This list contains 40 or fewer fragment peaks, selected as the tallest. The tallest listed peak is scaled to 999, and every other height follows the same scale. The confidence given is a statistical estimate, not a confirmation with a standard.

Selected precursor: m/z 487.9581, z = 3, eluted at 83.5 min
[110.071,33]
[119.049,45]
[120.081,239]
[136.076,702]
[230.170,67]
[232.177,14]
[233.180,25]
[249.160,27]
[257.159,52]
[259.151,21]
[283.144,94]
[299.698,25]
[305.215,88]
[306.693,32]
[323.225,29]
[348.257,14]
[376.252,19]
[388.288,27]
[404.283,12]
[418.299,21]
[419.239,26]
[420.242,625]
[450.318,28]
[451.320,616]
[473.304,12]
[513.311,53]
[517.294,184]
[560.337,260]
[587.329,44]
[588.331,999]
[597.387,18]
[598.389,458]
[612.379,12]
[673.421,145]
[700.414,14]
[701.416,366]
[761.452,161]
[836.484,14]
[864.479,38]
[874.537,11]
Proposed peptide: [+304.2071]-DPAIYFK[+304.2071]
Estimated confidence: 0.99
Modified residues: a TMTpro tag on the N-terminus and a TMTpro tag on K7; Monoisotopic mass: 1460.8524 Da; Precursor error: +0.0 ppm; Explained intensity: 87%; Backbone bonds with an ion: 6 of 6; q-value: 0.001; Source protein: Calreticulin (Calr, P14211); Protein's organism: Mus musculus; Termini: one end was not made by the enzyme; Order not shown by the fragments: none
Interpreted peaks: 588.331 b(3), 136.076 immonium Y, 420.242 b(1), 451.320 y(1), 598.389 y(2), 701.416 b(4), 560.337 a(3), 120.081 immonium F, 517.294 b(2), 761.452 y(3), 673.421 a(4), 305.215 intact tag, 864.479 b(5), 299.698 y(2)^2+, 836.484 a(5), 874.537 y(4)

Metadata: The sample was prepared from Mus musculus. Sample conditions: material: liver; mixed channels: liver from 8 mouse strains (129S1/SvImJ, A/J, C57BL/6J, CAST/EiJ, NOD/ShiLtJ, NZO/HlLtJ, PWK/PhJ, WSB/EiJ). Digestion protease: trypsin. Instrument: Orbitrap Eclipse (fragmentation by HCD).